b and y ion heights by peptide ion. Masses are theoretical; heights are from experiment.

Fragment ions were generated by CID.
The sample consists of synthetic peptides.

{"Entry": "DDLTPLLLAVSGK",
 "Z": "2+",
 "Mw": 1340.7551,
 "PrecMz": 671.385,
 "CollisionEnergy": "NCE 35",
 "data": [[291.166, 4, "y3"], [344.145, 8, "b3"], [390.235, 4, "y4"], [445.193, 41, "b4"], [449.292, 3, "y9(2+)"], [461.272, 9, "y5"], [499.816, 4, "y10(2+)"], [556.358, 3, "y11(2+)"], [574.356, 6, "y6"], [655.330, 2, "b6"], [687.440, 2, "y7"], [768.414, 4, "b7"], [881.498, 7, "b8"], [897.577, 100, "y9"], [952.535, 4, "b9"], [998.624, 17, "y10"], [1051.603, 6, "b10"], [1111.708, 3, "y11"], [1138.635, 3, "b11"]]}

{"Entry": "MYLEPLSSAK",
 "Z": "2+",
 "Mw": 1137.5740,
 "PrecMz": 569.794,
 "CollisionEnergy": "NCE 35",
 "data": [[295.111, 30, "b2"], [305.182, 1, "y3"], [392.214, 2, "y4"], [408.195, 17, "b3"], [422.742, 2, "y8(2+)"], [504.274, 6, "y9(2+)"], [537.238, 26, "b4"], [602.351, 53, "y6"], [731.393, 39, "y7"], [747.375, 2, "b6"], [834.407, 1, "b7"], [844.477, 100, "y8"], [1007.541, 12, "y9"]]}

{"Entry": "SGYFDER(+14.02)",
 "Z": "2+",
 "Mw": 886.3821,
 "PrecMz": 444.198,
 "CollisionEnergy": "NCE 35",
 "data": [[145.061, 4, "b2"], [189.135, 2, "y1"], [308.124, 42, "b3"], [318.177, 21, "y2"], [372.172, 66, "y5(2+)"], [400.682, 3, "y6(2+)"], [433.204, 36, "y3"], [455.193, 6, "b4"], [570.219, 12, "b5"], [580.273, 100, "y4"], [699.262, 1, "b6"], [743.336, 23, "y5"], [800.357, 3, "y6"]]}

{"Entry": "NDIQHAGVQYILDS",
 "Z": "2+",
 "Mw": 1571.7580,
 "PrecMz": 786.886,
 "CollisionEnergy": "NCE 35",
 "data": [[334.161, 9, "y3"], [343.161, 5, "b3"], [447.245, 5, "y4"], [471.220, 3, "b4"], [482.236, 3, "b9(2+)"], [551.780, 3, "y10(2+)"], [563.767, 40, "b10(2+)"], [608.279, 6, "b5"], [610.308, 12, "y5"], [615.809, 3, "y11(2+)"], [620.309, 100, "b11(2+)"], [672.351, 6, "y12(2+)"], [676.852, 76, "b12(2+)"], [679.316, 7, "b6"], [734.365, 97, "b13(2+)"], [736.337, 6, "b7"], [738.367, 14, "y6"], [835.406, 28, "b8"], [837.435, 2, "y7"], [894.457, 1, "y8"], [963.464, 40, "b9"], [965.494, 3, "y9"], [1102.553, 5, "y10"], [1126.528, 35, "b10"], [1230.611, 3, "y11"], [1239.612, 56, "b11"], [1343.695, 1, "y12"], [1352.696, 5, "b12"]]}

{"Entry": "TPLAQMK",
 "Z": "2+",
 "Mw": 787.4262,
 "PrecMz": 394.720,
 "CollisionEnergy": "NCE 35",
 "data": [[147.113, 5, "y1"], [199.108, 16, "b2"], [278.153, 4, "y2"], [295.670, 8, "y5(2+)"], [312.192, 10, "b3"], [344.197, 100, "y6(2+)"], [383.229, 4, "b4"], [406.212, 4, "y3"], [477.249, 27, "y4"], [511.287, 2, "b5"], [590.333, 54, "y5"], [642.328, 7, "b6"], [687.386, 10, "y6"]]}

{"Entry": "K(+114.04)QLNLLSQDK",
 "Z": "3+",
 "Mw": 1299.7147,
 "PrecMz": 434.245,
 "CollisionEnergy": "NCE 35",
 "data": [[239.119, 3, "y4(2+)"], [262.140, 3, "y2"], [295.661, 11, "y5(2+)"], [299.669, 6, "b4(2+)"], [352.203, 5, "y6(2+)"], [356.211, 15, "b5(2+)"], [371.204, 3, "b2"], [390.198, 29, "y3"], [409.224, 9, "y7(2+)"], [412.753, 45, "b6(2+)"], [456.269, 4, "b7(2+)"], [465.766, 2, "y8(2+)"], [477.230, 100, "y4"], [484.288, 3, "b3"], [520.298, 3, "b8(2+)"], [577.812, 2, "b9(2+)"], [590.314, 28, "y5"], [598.331, 11, "b4"], [703.398, 4, "y6"], [711.415, 25, "b5"], [824.499, 1, "b6"]]}

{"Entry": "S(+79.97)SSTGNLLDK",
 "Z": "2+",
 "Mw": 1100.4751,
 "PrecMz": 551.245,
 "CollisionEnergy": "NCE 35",
 "data": [[255.038, 39, "b2"], [262.140, 44, "y2"], [330.190, 2, "y6(2+)"], [342.070, 13, "b3"], [375.224, 46, "y3"], [380.714, 7, "y7(2+)"], [424.230, 6, "y8(2+)"], [443.117, 21, "b4"], [467.746, 4, "y9(2+)"], [488.308, 36, "y4"], [500.139, 32, "b5"], [602.351, 28, "y5"], [614.182, 12, "b6"], [659.372, 100, "y6"], [727.266, 18, "b7"], [760.420, 68, "y7"], [840.350, 29, "b8"], [847.452, 36, "y8"], [955.377, 24, "b9"]]}

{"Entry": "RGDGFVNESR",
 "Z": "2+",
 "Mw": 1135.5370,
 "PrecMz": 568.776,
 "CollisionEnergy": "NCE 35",
 "data": [[175.119, 6, "y1"], [214.130, 3, "b2"], [262.151, 81, "y2"], [329.157, 57, "b3"], [386.178, 2, "b4"], [391.194, 2, "y3"], [438.204, 2, "b8(2+)"], [505.237, 6, "y4"], [533.247, 8, "b5"], [604.305, 10, "y5"], [632.315, 14, "b6"], [746.358, 13, "b7"], [751.373, 3, "y6"], [808.395, 86, "y7"], [875.401, 100, "b8"], [923.422, 5, "y8"], [962.433, 12, "b9"], [980.443, 16, "y9"]]}

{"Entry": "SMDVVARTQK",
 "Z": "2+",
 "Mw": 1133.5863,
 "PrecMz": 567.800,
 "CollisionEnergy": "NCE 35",
 "data": [[219.080, 13, "b2"], [334.107, 67, "b3"], [351.716, 7, "y6(2+)"], [376.219, 7, "y3"], [401.251, 47, "y7(2+)"], [433.175, 33, "b4"], [458.764, 57, "y8(2+)"], [494.748, 3, "b9(2+)"], [524.284, 13, "y9(2+)"], [532.320, 43, "y4"], [603.357, 87, "y5"], [702.426, 100, "y6"], [759.382, 20, "b7"], [801.494, 27, "y7"], [860.429, 13, "b8"], [916.521, 43, "y8"], [988.488, 37, "b9"]]}

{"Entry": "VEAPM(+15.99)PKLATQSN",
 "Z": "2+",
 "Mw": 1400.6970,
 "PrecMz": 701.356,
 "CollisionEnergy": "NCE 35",
 "data": [[220.093, 2, "y2"], [229.118, 3, "b2"], [300.155, 6, "b3"], [348.151, 2, "y3"], [449.199, 4, "y4"], [503.255, 2, "y9(2+)"], [520.236, 5, "y5"], [527.784, 2, "b10(2+)"], [544.244, 16, "b5"], [551.782, 100, "y10(2+)"], [587.300, 58, "y11(2+)"], [591.813, 12, "b11(2+)"], [633.320, 1, "y6"], [635.329, 35, "b12(2+)"], [651.822, 4, "y12(2+)"], [769.391, 1, "b7"], [858.468, 19, "y8"], [882.475, 5, "b8"], [953.512, 14, "b9"], [1054.560, 9, "b10"], [1102.556, 13, "y10"], [1173.593, 5, "y11"], [1182.619, 12, "b11"]]}

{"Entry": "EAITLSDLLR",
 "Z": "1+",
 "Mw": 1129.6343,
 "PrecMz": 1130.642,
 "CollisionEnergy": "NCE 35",
 "data": [[401.287, 100, "y3"], [415.219, 4, "b4"], [516.314, 10, "y4"], [528.303, 5, "b5"], [603.346, 6, "y5"], [615.335, 3, "b6"], [716.430, 9, "y6"], [730.362, 11, "b7"], [817.478, 9, "y7"], [843.446, 9, "b8"], [930.562, 12, "y8"], [956.530, 4, "b9"], [1001.599, 93, "y9"]]}

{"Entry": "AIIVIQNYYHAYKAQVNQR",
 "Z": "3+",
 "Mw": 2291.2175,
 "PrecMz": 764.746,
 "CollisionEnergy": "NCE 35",
 "data": [[298.213, 12, "b3"], [358.196, 2, "y6(2+)"], [397.281, 17, "b4"], [417.220, 2, "y3"], [422.243, 4, "y7(2+)"], [503.775, 1, "y8(2+)"], [510.365, 4, "b5"], [516.289, 4, "y4"], [539.294, 6, "y9(2+)"], [607.823, 12, "y10(2+)"], [638.424, 3, "b6"], [643.848, 1, "b11(2+)"], [644.347, 6, "y5"], [689.355, 6, "y11(2+)"], [715.385, 14, "y6"], [752.466, 2, "b7"], [770.886, 3, "y12(2+)"], [824.946, 3, "b14(2+)"], [827.908, 39, "y13(2+)"], [843.480, 4, "y7"], [888.975, 2, "b15(2+)"], [891.937, 68, "y14(2+)"], [915.530, 2, "b8"], [938.509, 2, "b16(2+)"], [948.479, 100, "y15(2+)"], [998.013, 77, "y16(2+)"], [1006.543, 1, "y8"], [1054.555, 44, "y17(2+)"], [1077.580, 1, "y9"], [1078.593, 1, "b9"], [1215.652, 2, "b10"], [1286.689, 1, "b11"], [1449.753, 4, "b12"]]}

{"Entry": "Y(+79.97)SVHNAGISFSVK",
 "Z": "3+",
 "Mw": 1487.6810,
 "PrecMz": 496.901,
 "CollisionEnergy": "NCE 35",
 "data": [[147.113, 1, "y1"], [246.181, 1, "y2"], [284.160, 15, "y5(2+)"], [331.069, 3, "b2"], [333.213, 7, "y3"], [341.123, 15, "b5(2+)"], [369.213, 6, "y7(2+)"], [376.642, 24, "b6(2+)"], [404.732, 2, "y8(2+)"], [405.153, 28, "b7(2+)"], [430.137, 3, "b3"], [461.695, 48, "b8(2+)"], [480.282, 29, "y4"], [505.211, 4, "b9(2+)"], [530.283, 8, "y10(2+)"], [567.196, 100, "b4"], [578.745, 2, "b10(2+)"], [579.817, 10, "y11(2+)"], [622.261, 3, "b11(2+)"], [623.333, 5, "y12(2+)"], [671.795, 2, "b12(2+)"], [680.398, 22, "y6"], [681.239, 12, "b5"], [737.419, 17, "y7"], [752.276, 7, "b6"], [809.298, 33, "b7"], [922.499, 7, "y9"]]}